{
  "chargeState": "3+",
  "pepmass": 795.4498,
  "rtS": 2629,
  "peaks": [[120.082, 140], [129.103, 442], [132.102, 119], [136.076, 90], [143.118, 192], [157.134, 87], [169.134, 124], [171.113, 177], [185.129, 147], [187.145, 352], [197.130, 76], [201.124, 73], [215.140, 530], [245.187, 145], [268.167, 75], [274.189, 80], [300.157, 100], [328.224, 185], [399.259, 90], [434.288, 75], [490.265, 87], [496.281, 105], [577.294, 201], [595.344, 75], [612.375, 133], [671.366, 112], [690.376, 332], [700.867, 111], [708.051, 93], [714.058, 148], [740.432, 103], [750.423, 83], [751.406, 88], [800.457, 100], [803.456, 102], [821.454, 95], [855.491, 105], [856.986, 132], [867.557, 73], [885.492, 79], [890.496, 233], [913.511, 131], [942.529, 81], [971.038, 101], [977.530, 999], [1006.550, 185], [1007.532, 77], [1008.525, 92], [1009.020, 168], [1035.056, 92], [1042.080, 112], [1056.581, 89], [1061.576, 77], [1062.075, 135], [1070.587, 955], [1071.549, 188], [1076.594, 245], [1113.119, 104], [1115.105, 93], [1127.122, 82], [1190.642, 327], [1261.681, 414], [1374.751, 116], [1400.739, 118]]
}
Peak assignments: y1+ +L at 132.10 | y2+ +L at 245.19 | b8+ at 855.49 | b9+ +S at 942.53 | b13+ at 1400.74 | b13++ at 700.87 | b15++ +KL at 821.45 | b16++ +A at 856.99 | b17++ +L at 913.51 | b18++ +D at 971.04 | b19++ +A at 1006.55 | b20++ +A at 1042.08 | b21++ +G at 1070.59 | b22++ +L at 1127.12 | b21-H2O++ at 1061.58 | b21-NH3++ at 1062.08 | int ALD at 300.16
Peptide matches:
1. KVDLEKAASTEEVKLALDAAGLL - 99%
Mods: none
Calculated monoisotopic mass: 2383.3210 Da
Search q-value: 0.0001
Protein's organism: Methanococcus maripaludis
Looks chimeric with: TLIANVSSLLSSEVR (2+, m/z 794.95): b2+ at 215.14 | y2+ at 274.19 | b3+ at 328.22 | b4+ at 399.26 | y4+ at 490.27 | y5+ at 577.29 | b6+ at 612.38 | y6+ at 690.38 | y8+ at 890.50 | y9+ at 977.53 | y10+ at 1076.59 | y11+ at 1190.64 | y12+ at 1261.68

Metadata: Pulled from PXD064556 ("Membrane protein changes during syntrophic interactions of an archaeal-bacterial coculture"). Species listed for the study: Nitratidesulfovibrio vulgaris str. Hildenborough and Methanococcus maripaludis S2. Experimental condition: treatment: monoculture; material: whole cells; medium: CCMA medium, anaerobic, 37 °C; time: stationary phase. Digestion protease: trypsin. Acquired on Orbitrap Exploris 480 with HCD.